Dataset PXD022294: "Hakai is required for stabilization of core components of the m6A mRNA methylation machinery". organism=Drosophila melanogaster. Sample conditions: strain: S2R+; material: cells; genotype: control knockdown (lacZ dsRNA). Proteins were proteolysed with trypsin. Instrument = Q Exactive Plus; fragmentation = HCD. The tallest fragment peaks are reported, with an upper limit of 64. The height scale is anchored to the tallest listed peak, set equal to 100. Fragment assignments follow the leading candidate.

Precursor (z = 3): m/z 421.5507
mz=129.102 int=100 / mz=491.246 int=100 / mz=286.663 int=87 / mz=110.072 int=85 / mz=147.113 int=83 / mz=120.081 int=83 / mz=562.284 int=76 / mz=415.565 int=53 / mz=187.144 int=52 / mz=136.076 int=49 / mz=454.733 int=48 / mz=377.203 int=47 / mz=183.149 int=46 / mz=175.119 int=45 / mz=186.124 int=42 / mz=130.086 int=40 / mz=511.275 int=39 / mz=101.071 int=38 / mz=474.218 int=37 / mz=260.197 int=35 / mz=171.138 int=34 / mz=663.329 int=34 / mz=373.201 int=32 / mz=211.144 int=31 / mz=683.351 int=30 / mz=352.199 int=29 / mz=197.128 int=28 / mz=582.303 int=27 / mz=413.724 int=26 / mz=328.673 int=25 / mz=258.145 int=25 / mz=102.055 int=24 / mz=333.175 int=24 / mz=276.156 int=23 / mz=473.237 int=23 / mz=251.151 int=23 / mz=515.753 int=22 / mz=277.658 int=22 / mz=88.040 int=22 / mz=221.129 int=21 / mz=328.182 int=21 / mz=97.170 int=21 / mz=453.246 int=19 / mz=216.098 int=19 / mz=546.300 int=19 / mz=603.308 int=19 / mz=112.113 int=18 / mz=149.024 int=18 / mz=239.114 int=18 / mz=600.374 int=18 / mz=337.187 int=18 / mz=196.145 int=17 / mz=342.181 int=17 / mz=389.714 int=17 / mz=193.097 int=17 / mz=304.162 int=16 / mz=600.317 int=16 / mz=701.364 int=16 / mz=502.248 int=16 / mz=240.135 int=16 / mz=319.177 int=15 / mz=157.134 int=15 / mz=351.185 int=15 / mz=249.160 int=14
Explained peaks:
- y1, 147.11
- y2, 276.16
- y3, 377.20
- y4, 491.25
- y5, 562.28
- y6, 663.33
- b3, 352.20
- b4, 453.25
- b5, 600.32
- b6, 701.36
- b6++, 351.19
- y1-H2O, 129.10
- y1-NH3, 130.09
- y2-H2O, 258.15
- y4-H2O, 473.24
- y4-NH3, 474.22
- y9-H2O++, 515.75
- b2-H2O, 197.13
- b5-H2O, 582.30
- b6-H2O, 683.35
- b6-H2O++, 342.18
- a2, 187.14
- int. NT, 216.10
- int. HT, 239.11
- int. LH, 251.15
- Imm-E, 102.06
- Imm-H, 110.07
- Imm-F, 120.08
Peptide candidates:
#1 TLHTFTANTEK - 0.99
Modifications: none | Formula: C55H87N15O19 | Calculated monoisotopic mass: 1261.6303 Da | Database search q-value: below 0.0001 | Protein match: Gem-associated protein 5 (rig, Q86BY9) | Residues: 780-790 | Order taken from the database: T1-H3